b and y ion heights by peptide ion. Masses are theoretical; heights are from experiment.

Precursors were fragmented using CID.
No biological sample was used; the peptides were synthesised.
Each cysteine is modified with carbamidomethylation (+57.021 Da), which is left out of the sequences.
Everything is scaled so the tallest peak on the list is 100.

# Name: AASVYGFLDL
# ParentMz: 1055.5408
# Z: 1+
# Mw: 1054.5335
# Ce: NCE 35
    329.182=1 (b4)
    360.213=2 (y3)
    492.245=7 (b5)
    507.281=5 (y4)
    549.267=3 (b6)
    564.303=10 (y5)
    696.335=23 (b7)
    727.366=61 (y6)
    809.419=30 (b8)
    826.435=12 (y7)
    913.467=13 (y8)
    924.446=100 (b9)
    984.504=1 (y9)

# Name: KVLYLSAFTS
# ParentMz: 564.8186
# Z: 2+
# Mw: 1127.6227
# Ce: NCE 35
    207.098=9 (y2)
    228.171=1 (b2)
    309.205=1 (b5++)
    341.255=9 (b3)
    354.166=7 (y3)
    388.239=1 (b7++)
    425.203=4 (y4)
    461.773=4 (b8++)
    504.318=21 (b4)
    512.235=100 (y5)
    512.297=100 (b9++)
    617.402=61 (b5)
    625.319=18 (y6)
    704.434=13 (b6)
    775.471=18 (b7)
    788.383=17 (y7)
    901.467=4 (y8)
    922.540=45 (b8)
    1000.535=1 (y9)
    1023.587=18 (b9)

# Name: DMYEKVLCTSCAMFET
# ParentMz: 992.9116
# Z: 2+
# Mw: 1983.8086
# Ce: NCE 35
    396.177=7 (y3)
    410.138=3 (b3)
    520.233=1 (b8++)
    527.217=5 (y4)
    539.181=6 (b4)
    570.757=1 (b9++)
    598.254=4 (y5)
    614.273=1 (b10++)
    667.276=7 (b5)
    694.288=2 (b11++)
    729.807=6 (b12++)
    758.285=11 (y6)
    766.344=21 (b6)
    788.346=3 (y13++)
    795.327=8 (b13++)
    845.317=20 (y7)
    868.861=9 (b14++)
    869.878=17 (y14++)
    879.428=100 (b7)
    933.382=39 (b15++)
    935.398=6 (y15++)
    946.365=23 (y8)
    1039.459=36 (b8)
    1106.395=48 (y9)
    1140.506=29 (b9)
    1219.479=13 (y10)
    1227.538=13 (b10)
    1318.548=4 (y11)
    1387.569=6 (b11)
    1446.643=3 (y12)
    1458.606=12 (b12)
    1575.685=1 (y13)
    1589.647=25 (b13)
    1736.715=8 (b14)
    1738.749=5 (y14)

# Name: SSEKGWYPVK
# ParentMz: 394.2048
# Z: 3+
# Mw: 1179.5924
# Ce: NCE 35
    123.594=1 (y2++)
    147.113=19 (y1)
    172.121=11 (y3++)
    175.071=20 (b2)
    245.119=1 (b5++)
    246.181=2 (y2)
    253.652=8 (y4++)
    304.114=2 (b3)
    338.158=15 (b6++)
    343.234=77 (y3)
    346.692=4 (y5++)
    375.203=4 (y6++)
    419.690=12 (b7++)
    432.209=1 (b4)
    439.250=12 (y7++)
    468.217=8 (b8++)
    489.230=5 (b5)
    503.771=100 (y8++)
    506.297=21 (y4)
    517.751=5 (b9++)
    547.287=47 (y9++)
    675.310=13 (b6)
    692.377=1 (y5)
    749.398=5 (y6)
    838.373=5 (b7)
    877.493=1 (y7)
    935.426=1 (b8)

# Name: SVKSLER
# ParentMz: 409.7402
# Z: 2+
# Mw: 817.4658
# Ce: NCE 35
    175.119=11 (y1)
    187.108=12 (b2)
    258.163=1 (b5++)
    304.162=4 (y2)
    315.203=3 (b3)
    316.690=100 (y5++)
    322.684=1 (b6++)
    366.224=8 (y6++)
    402.235=6 (b4)
    417.246=10 (y3)
    504.278=86 (y4)
    515.319=2 (b5)
    632.373=66 (y5)
    644.361=6 (b6)
    731.441=1 (y6)

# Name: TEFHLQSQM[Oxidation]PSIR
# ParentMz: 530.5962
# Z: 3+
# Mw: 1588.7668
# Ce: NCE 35
    175.119=19 (y1)
    231.098=22 (b2)
    236.648=4 (y4++)
    258.116=5 (b4++)
    288.203=7 (y2)
    310.165=19 (y5++)
    374.195=8 (y6++)
    375.235=18 (y3)
    378.166=4 (b3)
    417.711=27 (y7++)
    422.203=10 (b7++)
    472.288=100 (y4)
    486.233=63 (b8++)
    515.225=46 (b4)
    538.282=2 (y9++)
    559.750=54 (b9++)
    608.277=1 (b10++)
    619.323=37 (y5)
    628.309=19 (b5)
    680.346=85 (y11++)
    708.335=28 (b12++)
    744.867=10 (y12++)
    756.367=16 (b6)
    834.414=10 (y7)
    843.400=13 (b7)
    962.472=5 (y8)
    971.458=3 (b8)
    1075.556=1 (y9)
    1118.494=2 (b9)

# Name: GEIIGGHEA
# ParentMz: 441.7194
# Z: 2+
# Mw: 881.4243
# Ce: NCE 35
    187.071=12 (b2)
    219.098=1 (y2)
    292.145=1 (y6++)
    300.155=40 (b3)
    332.674=1 (b7++)
    348.687=30 (y7++)
    356.156=2 (y3)
    397.196=3 (b8++)
    413.178=68 (y4)
    413.209=68 (y8++)
    413.239=68 (b4)
    470.199=100 (y5)
    470.261=100 (b5)
    527.282=1 (b6)
    583.283=61 (y6)
    664.341=1 (b7)
    696.367=21 (y7)
    793.384=1 (b8)

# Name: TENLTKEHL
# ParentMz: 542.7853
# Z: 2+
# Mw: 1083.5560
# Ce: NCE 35
    231.098=40 (b2)
    269.161=15 (y2)
    314.177=1 (y5++)
    344.187=1 (b6++)
    345.140=24 (b3)
    370.719=2 (y6++)
    398.203=12 (y3)
    427.740=96 (y7++)
    458.225=13 (b4)
    477.238=100 (b8++)
    492.261=15 (y8++)
    526.298=23 (y4)
    559.272=6 (b5)
    627.346=85 (y5)
    687.367=2 (b6)
    740.430=28 (y6)
    816.410=15 (b7)
    854.473=66 (y7)
    953.469=6 (b8)
    983.516=1 (y8)

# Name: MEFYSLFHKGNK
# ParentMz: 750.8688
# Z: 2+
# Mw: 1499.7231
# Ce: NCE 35
    261.090=22 (b2)
    261.156=22 (y2)
    318.177=18 (y3)
    408.159=30 (b3)
    422.245=2 (y7++)
    446.272=16 (y4)
    465.761=6 (y8++)
    528.236=2 (b8++)
    547.293=12 (y9++)
    571.222=6 (b4)
    583.331=31 (y5)
    592.284=1 (b9++)
    620.795=100 (b10++)
    620.827=100 (y10++)
    658.254=7 (b5)
    677.816=42 (b11++)
    685.349=14 (y11++)
    730.399=45 (y6)
    771.338=5 (b6)
    843.484=24 (y7)
    918.407=6 (b7)
    930.516=62 (y8)
    1055.465=24 (b8)
    1093.579=30 (y9)
    1183.560=29 (b9)
    1240.582=24 (b10)
    1240.647=24 (y10)
    1354.625=6 (b11)
    1369.690=2 (y11)

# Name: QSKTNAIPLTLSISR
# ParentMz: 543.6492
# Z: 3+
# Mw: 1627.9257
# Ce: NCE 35
    172.600=1 (b3++)
    175.119=1 (y1)
    188.121=1 (y3++)
    216.098=1 (b2)
    223.124=1 (b4++)
    262.151=2 (y2)
    280.145=1 (b5++)
    288.179=1 (y5++)
    315.664=3 (b6++)
    338.703=1 (y6++)
    344.193=1 (b3)
    372.206=40 (b7++)
    375.235=5 (y3)
    395.245=1 (y7++)
    420.732=3 (b8++)
    443.771=100 (y8++)
    462.267=12 (y4)
    477.274=7 (b9++)
    500.314=5 (y9++)
    527.798=12 (b10++)
    559.283=1 (b5)
    575.351=13 (y5)
    584.340=7 (b11++)
    627.856=5 (b12++)
    630.321=13 (b6)
    643.377=2 (y12++)
    676.399=9 (y6)
    684.398=5 (b13++)
    707.425=3 (y13++)
    727.914=4 (b14++)
    743.405=38 (b7)
    750.941=2 (y14++)
    789.483=2 (y7)
    840.457=1 (b8)
    886.536=50 (y8)
    953.541=1 (b9)
    999.620=1 (y9)
    1054.589=1 (b10)
    1070.657=1 (y10)

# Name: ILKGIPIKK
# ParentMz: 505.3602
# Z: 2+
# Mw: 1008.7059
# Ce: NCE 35
    147.113=5 (y1)
    227.175=10 (b2)
    243.176=1 (y4++)
    263.192=1 (b5++)
    275.208=4 (y2)
    299.718=1 (y5++)
    328.229=1 (y6++)
    355.270=3 (b3)
    368.260=1 (b7++)
    388.292=1 (y3)
    392.276=100 (y7++)
    412.292=6 (b4)
    432.307=2 (b8++)
    448.818=28 (y8++)
    485.345=37 (y4)
    525.376=24 (b5)
    598.429=6 (y5)
    622.429=1 (b6)
    655.450=78 (y6)
    735.513=15 (b7)
    783.545=56 (y7)
    863.608=35 (b8)
    896.629=3 (y8)

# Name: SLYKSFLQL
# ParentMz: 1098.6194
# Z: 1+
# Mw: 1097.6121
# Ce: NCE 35
    364.187=5 (b3)
    373.245=1 (y3)
    492.282=8 (b4)
    520.313=1 (y4)
    579.314=16 (b5)
    607.345=2 (y5)
    726.382=29 (b6)
    735.440=28 (y6)
    839.466=100 (b7)
    898.503=30 (y7)
    967.525=94 (b8)
    1011.587=1 (y8)

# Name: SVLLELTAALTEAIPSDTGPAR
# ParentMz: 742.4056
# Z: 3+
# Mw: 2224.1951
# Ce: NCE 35
    246.156=1 (y2)
    251.143=1 (y5++)
    300.192=8 (b3)
    343.209=1 (y3)
    352.172=1 (y7++)
    400.230=1 (y4)
    400.698=12 (y8++)
    413.276=6 (b4)
    457.241=8 (y9++)
    492.759=1 (y10++)
    501.278=2 (y5)
    542.318=7 (b5)
    557.280=7 (y11++)
    607.804=9 (y12++)
    616.305=3 (y6)
    655.403=13 (b6)
    664.346=8 (y13++)
    699.865=22 (y14++)
    703.337=5 (y7)
    735.383=1 (y15++)
    756.450=5 (b7)
    785.907=23 (y16++)
    800.390=60 (y8)
    827.487=8 (b8)
    842.449=25 (y17++)
    898.524=23 (b9)
    906.971=48 (y18++)
    913.474=7 (y9)
    963.513=44 (y19++)
    984.511=4 (y10)
    1011.608=27 (b10)
    1020.055=100 (y20++)
    1069.589=1 (y21++)
    1112.656=2 (b11)
    1113.553=6 (y11)
    1214.601=1 (y12)
    1241.699=5 (b12)
    1312.736=12 (b13)
    1327.685=1 (y13)
    1398.722=1 (y14)
    1425.820=5 (b14)
    1683.891=1 (y17)

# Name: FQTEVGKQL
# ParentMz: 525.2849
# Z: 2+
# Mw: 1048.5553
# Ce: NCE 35
    223.142=1 (y4++)
    260.160=15 (y2)
    276.134=60 (b2)
    337.198=1 (y6++)
    377.182=9 (b3)
    388.255=9 (y3)
    395.708=4 (b7++)
    445.277=51 (y4)
    451.751=20 (y8++)
    459.738=45 (b8++)
    506.225=13 (b4)
    544.345=27 (y5)
    605.293=18 (b5)
    662.314=4 (b6)
    673.388=18 (y6)
    774.436=100 (y7)
    790.409=40 (b7)
    902.494=1 (y8)
    918.468=11 (b8)